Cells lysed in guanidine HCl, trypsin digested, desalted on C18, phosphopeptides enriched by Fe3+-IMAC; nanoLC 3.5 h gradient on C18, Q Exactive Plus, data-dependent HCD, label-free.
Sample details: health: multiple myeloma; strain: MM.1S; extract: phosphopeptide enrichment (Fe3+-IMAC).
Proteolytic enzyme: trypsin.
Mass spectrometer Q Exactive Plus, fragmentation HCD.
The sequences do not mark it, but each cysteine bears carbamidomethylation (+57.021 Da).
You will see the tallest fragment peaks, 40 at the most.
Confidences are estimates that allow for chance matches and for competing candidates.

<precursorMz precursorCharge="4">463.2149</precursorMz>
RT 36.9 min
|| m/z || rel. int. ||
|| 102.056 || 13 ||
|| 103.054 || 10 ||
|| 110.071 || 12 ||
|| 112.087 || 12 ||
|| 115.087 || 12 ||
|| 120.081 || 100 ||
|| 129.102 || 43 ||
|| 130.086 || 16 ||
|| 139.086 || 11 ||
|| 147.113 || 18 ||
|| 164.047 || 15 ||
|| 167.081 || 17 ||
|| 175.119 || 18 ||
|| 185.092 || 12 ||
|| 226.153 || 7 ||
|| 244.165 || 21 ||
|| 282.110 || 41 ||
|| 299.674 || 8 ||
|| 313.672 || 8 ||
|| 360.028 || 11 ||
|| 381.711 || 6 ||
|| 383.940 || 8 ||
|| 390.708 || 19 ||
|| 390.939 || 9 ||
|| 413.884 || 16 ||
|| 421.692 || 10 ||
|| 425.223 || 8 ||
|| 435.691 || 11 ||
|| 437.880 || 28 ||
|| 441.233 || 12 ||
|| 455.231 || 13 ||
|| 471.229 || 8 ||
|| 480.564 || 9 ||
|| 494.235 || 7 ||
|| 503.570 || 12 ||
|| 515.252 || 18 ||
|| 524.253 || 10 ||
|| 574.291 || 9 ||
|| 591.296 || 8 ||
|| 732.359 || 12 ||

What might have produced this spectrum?
#1 ERRPSPGEMRDQS(ph)PK 0.98

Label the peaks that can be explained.
147.113 [y1], 244.165 [y2], 313.672 [b5++], 390.708 [b7++], 455.231 [b8++], 437.880 [b11+++], 480.564 [b12+++], 129.102 [y1-H2O], 130.086 [y1-NH3], 226.153 [y2-H2O], 425.223 [b3-NH3], 102.056 [a1], 112.087 [immonium R-NH3]

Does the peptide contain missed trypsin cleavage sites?
2 missed: after R2 and R10.

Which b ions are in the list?
b5, b7, b8, b11 and b12.